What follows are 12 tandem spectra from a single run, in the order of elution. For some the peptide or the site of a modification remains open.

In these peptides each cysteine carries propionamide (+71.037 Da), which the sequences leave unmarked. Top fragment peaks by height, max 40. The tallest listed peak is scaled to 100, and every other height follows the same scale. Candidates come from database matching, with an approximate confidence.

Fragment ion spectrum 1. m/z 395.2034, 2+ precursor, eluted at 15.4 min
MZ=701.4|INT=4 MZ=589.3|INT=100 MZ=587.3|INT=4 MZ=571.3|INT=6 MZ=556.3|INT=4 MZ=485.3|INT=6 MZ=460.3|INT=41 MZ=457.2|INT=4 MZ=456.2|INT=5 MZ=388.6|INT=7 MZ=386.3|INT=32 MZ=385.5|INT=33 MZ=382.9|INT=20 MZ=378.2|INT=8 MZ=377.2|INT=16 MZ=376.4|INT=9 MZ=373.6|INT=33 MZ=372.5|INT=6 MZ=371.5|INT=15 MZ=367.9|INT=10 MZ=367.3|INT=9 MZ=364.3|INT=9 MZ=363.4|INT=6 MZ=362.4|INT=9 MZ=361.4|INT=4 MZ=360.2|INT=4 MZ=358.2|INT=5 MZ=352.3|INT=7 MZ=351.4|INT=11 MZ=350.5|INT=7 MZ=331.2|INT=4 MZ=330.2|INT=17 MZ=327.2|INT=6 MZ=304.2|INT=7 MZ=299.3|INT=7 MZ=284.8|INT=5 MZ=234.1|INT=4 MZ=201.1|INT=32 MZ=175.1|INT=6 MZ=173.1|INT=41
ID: SLEPESK (probable, 90%)
Fragment ions: y2 234.1, y4 460.3, y5 589.3, b2 201.1, b3 330.2, b5 556.3, y5-H2O 571.3, a2 173.1, precursor-H2O++ 386.3

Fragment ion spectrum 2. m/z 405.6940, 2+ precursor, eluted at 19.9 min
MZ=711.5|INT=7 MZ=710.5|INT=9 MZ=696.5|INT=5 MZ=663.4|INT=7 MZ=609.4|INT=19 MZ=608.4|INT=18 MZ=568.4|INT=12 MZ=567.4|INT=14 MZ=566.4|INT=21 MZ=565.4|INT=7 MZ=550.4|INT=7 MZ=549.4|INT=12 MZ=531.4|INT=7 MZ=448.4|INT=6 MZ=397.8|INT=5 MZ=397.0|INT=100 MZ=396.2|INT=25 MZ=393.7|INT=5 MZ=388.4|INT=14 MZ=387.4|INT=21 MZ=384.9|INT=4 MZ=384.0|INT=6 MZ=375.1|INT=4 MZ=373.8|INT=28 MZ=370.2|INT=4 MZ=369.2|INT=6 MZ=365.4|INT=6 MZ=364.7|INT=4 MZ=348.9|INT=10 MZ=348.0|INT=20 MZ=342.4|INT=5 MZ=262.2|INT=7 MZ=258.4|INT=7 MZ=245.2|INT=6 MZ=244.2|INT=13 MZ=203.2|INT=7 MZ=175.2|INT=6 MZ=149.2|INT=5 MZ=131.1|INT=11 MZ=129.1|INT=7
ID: M[+15.9949]NTGFPK (likely, 75%)
Fragment ions: y2 244.2, y4 448.4, y5 549.4, y6 663.4, b2 262.2, y1-H2O 129.1, y5-H2O 531.4, precursor-H2O++ 397.0

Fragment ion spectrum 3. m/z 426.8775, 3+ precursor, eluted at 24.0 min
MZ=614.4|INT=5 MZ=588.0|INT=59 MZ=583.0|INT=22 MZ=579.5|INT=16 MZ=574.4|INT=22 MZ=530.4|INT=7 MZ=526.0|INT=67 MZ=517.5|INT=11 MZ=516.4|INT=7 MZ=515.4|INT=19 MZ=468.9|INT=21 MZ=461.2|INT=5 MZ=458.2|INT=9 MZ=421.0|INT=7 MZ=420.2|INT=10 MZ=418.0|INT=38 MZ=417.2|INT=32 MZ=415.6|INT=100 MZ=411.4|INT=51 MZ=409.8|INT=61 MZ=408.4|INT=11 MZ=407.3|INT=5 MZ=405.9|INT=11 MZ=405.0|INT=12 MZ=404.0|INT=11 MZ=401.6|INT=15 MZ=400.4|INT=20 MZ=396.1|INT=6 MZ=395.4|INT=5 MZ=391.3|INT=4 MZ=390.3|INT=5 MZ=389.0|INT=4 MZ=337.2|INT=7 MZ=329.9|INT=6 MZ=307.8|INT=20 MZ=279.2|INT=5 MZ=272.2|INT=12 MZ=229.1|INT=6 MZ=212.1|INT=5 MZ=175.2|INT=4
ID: NNNDYKLNQR (confident, 99%)
Fragment ions: y1 175.2, y3 417.2, y4 530.4, y5++ 329.9, y6++ 411.4, y7++ 468.9, y8++ 526.0, y9++ 583.0, b2 229.1, b4 458.2, b2-NH3 212.1

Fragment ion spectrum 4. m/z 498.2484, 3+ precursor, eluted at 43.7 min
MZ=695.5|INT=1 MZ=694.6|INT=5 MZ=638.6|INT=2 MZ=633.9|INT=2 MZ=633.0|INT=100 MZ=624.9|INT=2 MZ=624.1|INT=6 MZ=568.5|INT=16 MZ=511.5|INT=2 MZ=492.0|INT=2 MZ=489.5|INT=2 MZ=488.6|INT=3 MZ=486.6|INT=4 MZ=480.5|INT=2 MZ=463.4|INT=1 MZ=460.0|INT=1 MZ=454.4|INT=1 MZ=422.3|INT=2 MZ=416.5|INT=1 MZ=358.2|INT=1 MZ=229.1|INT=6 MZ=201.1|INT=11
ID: DIENNQAMVFRR (probable, 90%)
Fragment ions: y8++ 511.5, y9++ 568.5, y10++ 633.0, b2 229.1, a2 201.1

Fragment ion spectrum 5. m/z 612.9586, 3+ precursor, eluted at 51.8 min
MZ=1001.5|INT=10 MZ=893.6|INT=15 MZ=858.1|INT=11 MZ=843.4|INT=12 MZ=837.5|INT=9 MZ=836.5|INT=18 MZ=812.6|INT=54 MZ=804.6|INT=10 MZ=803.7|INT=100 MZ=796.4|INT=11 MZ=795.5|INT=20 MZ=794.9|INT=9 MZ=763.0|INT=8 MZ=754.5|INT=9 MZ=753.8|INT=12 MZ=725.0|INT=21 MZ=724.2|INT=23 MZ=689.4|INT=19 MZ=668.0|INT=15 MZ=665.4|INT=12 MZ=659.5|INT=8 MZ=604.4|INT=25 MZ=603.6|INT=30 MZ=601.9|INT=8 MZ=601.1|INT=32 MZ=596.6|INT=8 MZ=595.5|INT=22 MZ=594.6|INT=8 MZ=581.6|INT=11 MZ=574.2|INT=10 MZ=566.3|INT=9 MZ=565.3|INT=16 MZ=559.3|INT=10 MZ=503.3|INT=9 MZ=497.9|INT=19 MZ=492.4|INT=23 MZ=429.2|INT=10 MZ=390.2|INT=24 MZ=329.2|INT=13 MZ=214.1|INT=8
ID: unknown

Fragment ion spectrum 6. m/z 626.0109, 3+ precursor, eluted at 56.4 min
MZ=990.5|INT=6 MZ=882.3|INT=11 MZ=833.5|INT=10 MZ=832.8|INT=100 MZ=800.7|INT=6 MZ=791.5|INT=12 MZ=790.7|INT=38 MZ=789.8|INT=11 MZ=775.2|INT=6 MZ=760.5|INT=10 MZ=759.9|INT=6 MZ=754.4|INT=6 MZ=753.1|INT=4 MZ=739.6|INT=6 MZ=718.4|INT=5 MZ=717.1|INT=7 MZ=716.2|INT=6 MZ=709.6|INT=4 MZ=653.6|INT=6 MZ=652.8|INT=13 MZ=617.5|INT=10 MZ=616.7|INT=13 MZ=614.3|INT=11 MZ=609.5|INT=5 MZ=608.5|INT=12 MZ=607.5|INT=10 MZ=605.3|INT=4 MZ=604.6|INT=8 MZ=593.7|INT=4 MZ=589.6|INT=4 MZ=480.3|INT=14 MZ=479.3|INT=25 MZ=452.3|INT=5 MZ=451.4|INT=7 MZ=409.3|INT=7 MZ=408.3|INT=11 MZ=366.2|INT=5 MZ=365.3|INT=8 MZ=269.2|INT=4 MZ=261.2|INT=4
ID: IVDLEEYKM[+15.9949]PPALITK (probable, 95%)
Fragment ions: y7 739.6, y10++ 589.6, y12++ 718.4, y12+++ 479.3, y13++ 775.2, y14++ 832.8, y15++ 882.3, b8 990.5

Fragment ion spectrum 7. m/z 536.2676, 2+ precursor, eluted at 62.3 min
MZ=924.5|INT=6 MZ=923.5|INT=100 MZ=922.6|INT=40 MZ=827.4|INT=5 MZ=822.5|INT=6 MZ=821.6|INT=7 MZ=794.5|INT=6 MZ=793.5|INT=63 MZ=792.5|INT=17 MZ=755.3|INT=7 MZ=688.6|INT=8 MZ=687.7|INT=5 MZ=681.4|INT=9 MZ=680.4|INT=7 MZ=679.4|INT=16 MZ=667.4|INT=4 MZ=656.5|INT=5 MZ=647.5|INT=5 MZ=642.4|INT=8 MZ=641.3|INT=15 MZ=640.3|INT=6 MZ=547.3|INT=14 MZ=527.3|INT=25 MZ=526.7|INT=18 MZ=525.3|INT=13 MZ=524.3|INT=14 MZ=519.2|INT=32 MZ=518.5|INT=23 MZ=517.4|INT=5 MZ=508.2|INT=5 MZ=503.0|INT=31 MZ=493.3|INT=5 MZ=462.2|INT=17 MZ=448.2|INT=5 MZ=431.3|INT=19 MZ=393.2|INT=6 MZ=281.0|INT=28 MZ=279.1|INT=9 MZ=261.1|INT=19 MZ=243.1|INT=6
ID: MGKLSYMKN (possible, 55%)
Fragment ions: y2 261.1, y6 755.3, b5 517.4, y2-H2O 243.1, y8-NH3 923.5, b7-H2O 793.5, precursor-H2O++ 527.3, y8-NH3 iso1 924.5

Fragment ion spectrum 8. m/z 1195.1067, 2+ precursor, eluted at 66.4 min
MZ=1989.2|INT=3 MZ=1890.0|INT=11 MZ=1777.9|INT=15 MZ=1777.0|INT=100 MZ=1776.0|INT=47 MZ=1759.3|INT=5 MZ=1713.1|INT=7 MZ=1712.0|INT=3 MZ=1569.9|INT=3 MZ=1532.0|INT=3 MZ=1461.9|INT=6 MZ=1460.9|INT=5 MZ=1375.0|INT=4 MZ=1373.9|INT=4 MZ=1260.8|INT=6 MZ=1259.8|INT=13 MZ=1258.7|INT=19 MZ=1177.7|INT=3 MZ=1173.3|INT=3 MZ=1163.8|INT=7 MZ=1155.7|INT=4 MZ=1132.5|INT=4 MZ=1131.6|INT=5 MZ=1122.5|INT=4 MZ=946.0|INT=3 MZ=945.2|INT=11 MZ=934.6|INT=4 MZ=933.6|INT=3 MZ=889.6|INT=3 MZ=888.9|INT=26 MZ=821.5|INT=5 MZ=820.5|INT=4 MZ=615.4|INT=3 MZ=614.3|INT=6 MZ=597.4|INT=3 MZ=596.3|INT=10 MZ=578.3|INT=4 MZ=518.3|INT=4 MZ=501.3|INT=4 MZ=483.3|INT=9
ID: SGGTVVIPM[+15.9949]ASDPDIINGAFANVK (probable, 90%)
Fragment ions: y5 578.3, y8 820.5, y9 933.6, y12 1258.7, y13 1373.9, y14 1460.9, y15 1532.0, y17 1776.0, y17++ 888.9, y18++ 945.2, b6 501.3, b7 614.3, b12 1131.6, b16 1569.9, b6-H2O 483.3, b7-H2O 596.3, b7-H2O iso1 597.4, b7 iso1 615.4, b12 iso1 1132.5, y12 iso1 1259.8, y13 iso1 1375.0

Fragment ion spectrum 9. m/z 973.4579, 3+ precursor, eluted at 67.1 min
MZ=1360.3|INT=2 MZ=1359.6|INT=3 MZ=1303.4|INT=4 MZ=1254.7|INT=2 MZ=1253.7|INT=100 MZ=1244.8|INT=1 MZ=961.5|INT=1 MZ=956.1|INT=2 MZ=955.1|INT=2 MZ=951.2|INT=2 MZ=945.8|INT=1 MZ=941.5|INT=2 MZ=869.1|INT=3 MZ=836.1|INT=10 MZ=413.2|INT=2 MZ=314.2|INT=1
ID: SILVPEADFYTEEGVEGYDQDTNKAK (possible, 60%)
Fragment ions: y22++ 1253.7, y22+++ 836.1, y23++ 1303.4, y23+++ 869.1, y24++ 1359.6, b3 314.2, b4 413.2

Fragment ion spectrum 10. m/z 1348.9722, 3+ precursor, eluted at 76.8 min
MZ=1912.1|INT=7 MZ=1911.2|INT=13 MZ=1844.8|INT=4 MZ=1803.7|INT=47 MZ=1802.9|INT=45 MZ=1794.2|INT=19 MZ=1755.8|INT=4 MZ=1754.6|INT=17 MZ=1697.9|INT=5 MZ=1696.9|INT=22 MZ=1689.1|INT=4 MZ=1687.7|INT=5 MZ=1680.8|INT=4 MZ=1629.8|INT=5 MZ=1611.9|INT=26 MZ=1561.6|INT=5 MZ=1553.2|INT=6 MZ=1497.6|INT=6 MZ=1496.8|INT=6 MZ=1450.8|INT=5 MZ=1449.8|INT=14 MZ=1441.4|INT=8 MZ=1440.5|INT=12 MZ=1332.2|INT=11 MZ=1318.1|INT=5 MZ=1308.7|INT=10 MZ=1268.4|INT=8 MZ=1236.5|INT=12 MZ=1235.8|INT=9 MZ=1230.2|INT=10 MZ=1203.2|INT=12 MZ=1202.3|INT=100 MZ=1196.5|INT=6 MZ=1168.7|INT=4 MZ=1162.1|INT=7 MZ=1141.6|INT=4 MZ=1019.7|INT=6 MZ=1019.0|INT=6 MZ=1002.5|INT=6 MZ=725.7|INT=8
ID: not identified

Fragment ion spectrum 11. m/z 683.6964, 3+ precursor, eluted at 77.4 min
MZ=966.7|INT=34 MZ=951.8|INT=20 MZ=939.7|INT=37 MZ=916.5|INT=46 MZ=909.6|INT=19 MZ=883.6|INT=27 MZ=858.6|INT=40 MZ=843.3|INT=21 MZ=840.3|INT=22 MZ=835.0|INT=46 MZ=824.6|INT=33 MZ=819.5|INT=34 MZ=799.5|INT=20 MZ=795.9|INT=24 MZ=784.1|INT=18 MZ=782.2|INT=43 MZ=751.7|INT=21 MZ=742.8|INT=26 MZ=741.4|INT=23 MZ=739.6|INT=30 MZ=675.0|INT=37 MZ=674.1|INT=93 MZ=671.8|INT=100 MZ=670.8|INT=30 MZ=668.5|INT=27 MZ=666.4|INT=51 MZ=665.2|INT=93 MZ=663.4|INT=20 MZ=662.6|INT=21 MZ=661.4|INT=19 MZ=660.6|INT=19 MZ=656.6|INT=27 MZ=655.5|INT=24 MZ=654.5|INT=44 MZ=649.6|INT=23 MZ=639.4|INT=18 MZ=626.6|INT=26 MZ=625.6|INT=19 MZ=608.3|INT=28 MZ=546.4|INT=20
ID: EVVKEVLAELDSEGVAYAK (confident, 99%)
Fragment ions: y8 824.6, y9 939.7, b15++ 799.5, b16++ 835.0, b17++ 916.5

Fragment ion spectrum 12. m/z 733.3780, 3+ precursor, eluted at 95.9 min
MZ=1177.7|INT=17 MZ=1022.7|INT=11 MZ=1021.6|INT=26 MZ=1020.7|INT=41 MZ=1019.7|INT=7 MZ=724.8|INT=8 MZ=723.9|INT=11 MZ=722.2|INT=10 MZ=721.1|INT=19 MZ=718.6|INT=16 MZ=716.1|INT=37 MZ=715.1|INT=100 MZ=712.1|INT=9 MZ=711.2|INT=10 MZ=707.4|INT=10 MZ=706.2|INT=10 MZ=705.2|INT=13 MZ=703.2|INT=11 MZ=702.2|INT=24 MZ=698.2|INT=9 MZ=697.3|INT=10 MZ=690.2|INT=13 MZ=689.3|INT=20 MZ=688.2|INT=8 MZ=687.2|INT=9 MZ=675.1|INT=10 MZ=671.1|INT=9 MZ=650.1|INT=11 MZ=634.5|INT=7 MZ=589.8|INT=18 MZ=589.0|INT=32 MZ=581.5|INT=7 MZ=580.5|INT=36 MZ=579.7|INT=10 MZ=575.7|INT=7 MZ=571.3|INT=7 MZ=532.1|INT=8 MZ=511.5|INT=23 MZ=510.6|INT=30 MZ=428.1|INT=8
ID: none found

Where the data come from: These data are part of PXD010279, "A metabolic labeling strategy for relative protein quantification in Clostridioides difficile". The origin of the sample is Clostridioides difficile 630. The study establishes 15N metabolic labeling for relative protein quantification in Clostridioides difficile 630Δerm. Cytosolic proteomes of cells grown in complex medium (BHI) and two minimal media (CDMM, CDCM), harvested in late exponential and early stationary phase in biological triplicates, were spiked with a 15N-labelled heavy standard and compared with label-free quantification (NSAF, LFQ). Cytosolic protein from sonicated cells, 14N sample mixed 1:1 with 15N heavy standard, SDS-PAGE with 10 gel slices, in-gel trypsin digestion, iRT peptides; nanoLC C18 80 min gradient, LTQ Orbitrap Velos Pro, top-20 DDA. Conditions of this sample: strain: 630Δerm; material: cells; extract: cytosolic protein fraction; medium: brain heart infusion (BHI) complex medium; time: late exponential phase; internal standard: 15N-labelled cells grown on 15N-CDCM. Protease used: trypsin. The instrument in this experiment was LTQ Orbitrap Velos; ions were fragmented by CID. The fragment scans are low resolution (about ±0.5 m/z).